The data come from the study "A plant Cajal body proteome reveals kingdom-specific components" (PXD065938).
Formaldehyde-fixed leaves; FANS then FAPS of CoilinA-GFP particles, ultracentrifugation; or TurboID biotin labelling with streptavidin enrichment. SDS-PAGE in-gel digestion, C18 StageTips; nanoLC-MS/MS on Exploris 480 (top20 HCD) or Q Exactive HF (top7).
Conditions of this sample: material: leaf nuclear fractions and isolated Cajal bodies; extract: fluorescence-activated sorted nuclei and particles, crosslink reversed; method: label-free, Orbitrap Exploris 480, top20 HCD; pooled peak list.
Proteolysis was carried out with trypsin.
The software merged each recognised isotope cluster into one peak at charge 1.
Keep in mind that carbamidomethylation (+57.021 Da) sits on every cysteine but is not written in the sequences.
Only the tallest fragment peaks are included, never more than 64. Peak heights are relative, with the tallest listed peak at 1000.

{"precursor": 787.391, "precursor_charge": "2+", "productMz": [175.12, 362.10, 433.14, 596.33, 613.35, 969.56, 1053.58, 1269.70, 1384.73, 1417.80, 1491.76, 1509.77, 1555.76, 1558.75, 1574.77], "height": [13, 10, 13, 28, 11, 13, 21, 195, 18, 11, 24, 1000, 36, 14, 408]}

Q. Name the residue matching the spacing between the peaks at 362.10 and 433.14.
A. The match is alanine (A): gap 71.04, residue mass 71.04.

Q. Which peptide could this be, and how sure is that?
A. [Acetyl]-M[Oxidation]DGAATGSVIPANRR
P(correct): 0.99

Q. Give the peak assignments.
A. 175.12 (y1+); 362.10 (b3+); 433.14 (b4+); 596.33 (y5-NH3+); 613.35 (y5+); 969.56 (y9+); 1053.58 (y10-NH3+); 1269.70 (y13+); 1384.73 (y14+)

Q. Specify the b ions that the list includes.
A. b3 and b4.

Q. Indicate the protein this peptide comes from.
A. RNA helicase (LOC104214871, A0A1U7VDB3, Nicotiana sylvestris), residues 1 to 15.

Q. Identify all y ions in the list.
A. y1, y5, y9, y13 and y14.

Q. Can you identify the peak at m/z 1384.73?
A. m/z 1384.73 corresponds to y14+, i.e. the last 14 residues (DGAATGSVIPANRR), charge 1+.